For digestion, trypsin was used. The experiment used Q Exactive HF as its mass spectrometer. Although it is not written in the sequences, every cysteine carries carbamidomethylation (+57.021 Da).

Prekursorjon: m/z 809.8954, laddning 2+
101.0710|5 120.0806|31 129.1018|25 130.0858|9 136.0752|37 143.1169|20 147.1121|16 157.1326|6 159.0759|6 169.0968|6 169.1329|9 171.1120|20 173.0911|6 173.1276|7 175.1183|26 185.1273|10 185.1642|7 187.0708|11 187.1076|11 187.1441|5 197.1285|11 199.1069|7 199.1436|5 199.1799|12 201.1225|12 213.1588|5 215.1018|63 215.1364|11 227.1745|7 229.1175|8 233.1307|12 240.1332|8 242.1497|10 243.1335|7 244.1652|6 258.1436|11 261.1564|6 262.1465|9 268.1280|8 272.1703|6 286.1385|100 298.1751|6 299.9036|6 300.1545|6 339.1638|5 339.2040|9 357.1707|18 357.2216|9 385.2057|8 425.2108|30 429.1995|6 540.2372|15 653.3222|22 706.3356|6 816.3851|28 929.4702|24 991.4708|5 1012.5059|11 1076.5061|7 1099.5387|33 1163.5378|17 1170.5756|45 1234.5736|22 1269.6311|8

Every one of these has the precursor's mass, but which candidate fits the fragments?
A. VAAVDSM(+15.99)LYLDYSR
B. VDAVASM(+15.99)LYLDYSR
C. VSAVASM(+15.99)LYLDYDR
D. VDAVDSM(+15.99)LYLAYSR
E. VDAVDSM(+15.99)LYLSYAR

VDAVASM(+15.99)LYLDYSR, listed as B. Count the b and y ions that match: 11 for A, 13 for B, 3 for C, 7 for D and 5 for E.

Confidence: firm
What each peak is:
m/z 175.1183: y1
m/z 262.1465: y2
m/z 425.2108: y3
m/z 540.2372: y4
m/z 653.3222: y5
m/z 816.3851: y6
m/z 929.4702: y7
m/z 1076.5061: y8
m/z 1163.5378: y9
m/z 1234.5736: y10
m/z 215.1018: b2
m/z 286.1385: b3
m/z 385.2057: b4
m/z 1012.5059: y8-64
m/z 1099.5387: y9-64
m/z 1170.5756: y10-64
m/z 268.1280: b3-18
m/z 187.1076: a2
m/z 258.1436: a3
m/z 143.1169: int AV-28
m/z 159.0759: int AS
m/z 171.1120: int AV
m/z 187.0708: int DA
m/z 201.1225: int LD-28
m/z 229.1175: int LD
m/z 242.1497: int AVA
m/z 136.0752: Imm-Y